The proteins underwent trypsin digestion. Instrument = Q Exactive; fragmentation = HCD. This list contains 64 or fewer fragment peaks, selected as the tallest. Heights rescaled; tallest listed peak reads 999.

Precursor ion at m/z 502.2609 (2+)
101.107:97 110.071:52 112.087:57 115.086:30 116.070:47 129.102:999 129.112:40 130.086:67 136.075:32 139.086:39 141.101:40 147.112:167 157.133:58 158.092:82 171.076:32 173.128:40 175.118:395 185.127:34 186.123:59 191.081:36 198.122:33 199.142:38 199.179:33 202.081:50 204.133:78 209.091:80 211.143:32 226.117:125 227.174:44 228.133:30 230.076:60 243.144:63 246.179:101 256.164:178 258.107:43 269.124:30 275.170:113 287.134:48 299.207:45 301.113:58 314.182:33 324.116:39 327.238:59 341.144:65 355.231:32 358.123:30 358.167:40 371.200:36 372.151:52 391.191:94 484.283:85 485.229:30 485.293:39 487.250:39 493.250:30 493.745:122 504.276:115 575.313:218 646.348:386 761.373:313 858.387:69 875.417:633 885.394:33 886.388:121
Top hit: KNDAALSER, probability 0.99
Modified residues: none; Chemical formula: C40H70N14O16; Monoisotopic mass: 1002.5094 Da; Error: -2.2 ppm; Matched intensity: 56%; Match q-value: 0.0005; Measured neutral mass: 1002.507 Da; Order not fixed by the main ion series: S7-E8
Explained peaks: 101.107 (a1), 112.087 (imm(R-NH3)), 129.112 (imm(R)), 157.133 (internal-AL-CO), 158.092 (y1-NH3), 175.118 (y1), 185.127 (internal-AL), 202.081 (internal-ND-CO), 226.117 (b2-NH3), 230.076 (internal-ND), 243.144 (b2), 256.164 (internal-AAL), 258.107 (internal-DAA), 287.134 (y2-NH3), 301.113 (internal-NDA), 341.144 (b3-NH3), 358.167 (b3), 372.151 (internal-NDAA), 391.191 (y3), 487.250 (y4-NH3), 493.250 (precursor-H2O++), 493.745 (precursor-NH3++), 504.276 (y4), 575.313 (y5), 646.348 (y6), 761.373 (y7), 858.387 (y8-NH3), 875.417 (y8)